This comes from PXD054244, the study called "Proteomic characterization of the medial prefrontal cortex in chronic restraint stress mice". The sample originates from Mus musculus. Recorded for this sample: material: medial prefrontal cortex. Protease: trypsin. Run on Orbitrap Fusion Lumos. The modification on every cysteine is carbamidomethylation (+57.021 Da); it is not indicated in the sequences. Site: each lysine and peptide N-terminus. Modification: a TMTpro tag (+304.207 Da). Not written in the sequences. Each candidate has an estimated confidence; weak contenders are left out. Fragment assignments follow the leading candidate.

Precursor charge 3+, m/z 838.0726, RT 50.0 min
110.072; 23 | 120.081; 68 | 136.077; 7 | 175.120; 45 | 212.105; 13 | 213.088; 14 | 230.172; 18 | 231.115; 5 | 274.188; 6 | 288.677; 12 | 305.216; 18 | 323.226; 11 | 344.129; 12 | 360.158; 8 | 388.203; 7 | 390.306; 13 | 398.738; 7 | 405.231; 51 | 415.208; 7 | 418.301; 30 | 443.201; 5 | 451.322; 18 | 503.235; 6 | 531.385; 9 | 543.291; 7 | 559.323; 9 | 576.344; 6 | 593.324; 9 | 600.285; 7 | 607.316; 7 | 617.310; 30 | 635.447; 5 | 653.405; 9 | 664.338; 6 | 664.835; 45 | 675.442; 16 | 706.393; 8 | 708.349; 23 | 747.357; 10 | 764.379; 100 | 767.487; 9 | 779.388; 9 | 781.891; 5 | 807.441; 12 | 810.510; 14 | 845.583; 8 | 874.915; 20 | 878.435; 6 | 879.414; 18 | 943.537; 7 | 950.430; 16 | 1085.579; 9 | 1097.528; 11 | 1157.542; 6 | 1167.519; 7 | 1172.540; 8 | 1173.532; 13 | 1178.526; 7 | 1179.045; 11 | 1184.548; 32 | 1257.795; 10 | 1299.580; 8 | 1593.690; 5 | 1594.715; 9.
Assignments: 175.120 y1 +R; 274.188 y2 +V; 405.231 y3 +M; 617.310 y5 +PD; 764.379 y6 +F; 879.414 y7 +D; 950.430 y8 +A; 1097.528 y9 +F; 1184.548 y10 +S; 1299.580 y11 +D; 576.344 b2 +RD; 288.677 b2++; 1085.579 b6; 543.291 b6++; 607.316 b7++ +Q; 664.835 b8++ +D; 708.349 b9++ +S; 781.891 b10++ +F; 874.915 b12++ +AD; 388.203 y3-NH3; 503.235 y4-NH3; 600.285 y5-NH3; 747.357 y6-NH3; 1167.519 y10-NH3; 559.323 b2-NH3; 706.393 b3-NH3; 807.441 b4-NH3; 213.088 internal PD; 231.115 internal MV; 344.129 internal PDM; 360.158 internal DFP; 443.201 internal PDMV; 120.081 immonium F; 305.216 cleaved tag
Best match: RDFTFNQDSFADFPDMVR (confident)
Modifications: only the fixed ones | Molecular formula: C106[13C]7H163N27[15N]2O34S | Monoisotopic mass: 2511.1813 Da | Precursor error: +5.8 ppm | Protein: Lysosomal alpha-glucosidase (Gaa, P70699) | Residues: 412-429 | Organism: Mus musculus | Precursor neutral mass: 2511.196 Da | Stretches of unproven order: R1-D2, F3-N6, P14-D15